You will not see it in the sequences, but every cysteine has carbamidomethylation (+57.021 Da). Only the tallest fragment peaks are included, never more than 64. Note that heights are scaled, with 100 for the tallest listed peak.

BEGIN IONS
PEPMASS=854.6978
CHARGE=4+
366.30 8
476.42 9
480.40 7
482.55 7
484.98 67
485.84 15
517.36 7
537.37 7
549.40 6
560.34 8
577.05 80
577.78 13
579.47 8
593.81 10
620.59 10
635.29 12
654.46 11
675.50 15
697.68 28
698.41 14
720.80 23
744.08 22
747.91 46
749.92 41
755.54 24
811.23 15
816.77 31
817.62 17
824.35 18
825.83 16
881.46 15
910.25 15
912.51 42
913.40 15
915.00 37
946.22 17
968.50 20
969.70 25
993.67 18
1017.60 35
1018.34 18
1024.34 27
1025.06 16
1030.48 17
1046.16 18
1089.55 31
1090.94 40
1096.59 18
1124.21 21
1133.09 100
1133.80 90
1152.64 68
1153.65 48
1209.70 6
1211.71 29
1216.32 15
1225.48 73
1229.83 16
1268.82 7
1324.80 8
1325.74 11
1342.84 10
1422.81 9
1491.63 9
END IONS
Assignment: TKVPEVTKPSLSQPTAASPIGSSPSPPVN[+0.9840]GGNNAK, probability 65%; alternatively TKVPEVTKPSLSQ[+0.9840]PTAASPIGSSPSPPVNGGNNAK, probability 10%
The doubt is over which residue is modified.
Neutral mass: 3414.762 Da
Explained peaks under the best match: 484.98 is y10²⁺, 537.37 is b5-H2O, 560.34 is y6, 577.05 is y12²⁺, 579.47 is b17³⁺, 620.59 is y13²⁺, 654.46 is b6, 675.50 is y7, 697.68 is b21³⁺, 698.41 is b13²⁺, 755.54 is b7, 968.50 is y10, 1089.55 is b22²⁺, 1090.94 is b34³⁺, 1133.09 is b23²⁺, 1152.64 is y12, 1153.65 is y12 13C, 1209.70 is y26-H2O²⁺

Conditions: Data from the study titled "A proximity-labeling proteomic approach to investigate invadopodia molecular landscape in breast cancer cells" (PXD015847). Organism: Homo sapiens. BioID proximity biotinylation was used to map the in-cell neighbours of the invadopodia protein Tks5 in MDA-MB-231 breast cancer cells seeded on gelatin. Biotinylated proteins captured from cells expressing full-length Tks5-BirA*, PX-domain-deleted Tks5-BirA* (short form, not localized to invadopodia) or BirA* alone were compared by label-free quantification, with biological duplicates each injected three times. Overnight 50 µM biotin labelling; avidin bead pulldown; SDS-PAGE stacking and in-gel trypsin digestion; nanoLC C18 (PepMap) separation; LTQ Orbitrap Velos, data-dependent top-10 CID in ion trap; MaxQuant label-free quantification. Conditions of this sample: strain: MDA-MB-231; material: cells; extract: avidin pulldown of biotinylated proteins. Enzyme: trypsin. For these measurements the instrument was LTQ Orbitrap Velos. Fragment masses are of low resolution, good to about 0.5 m/z.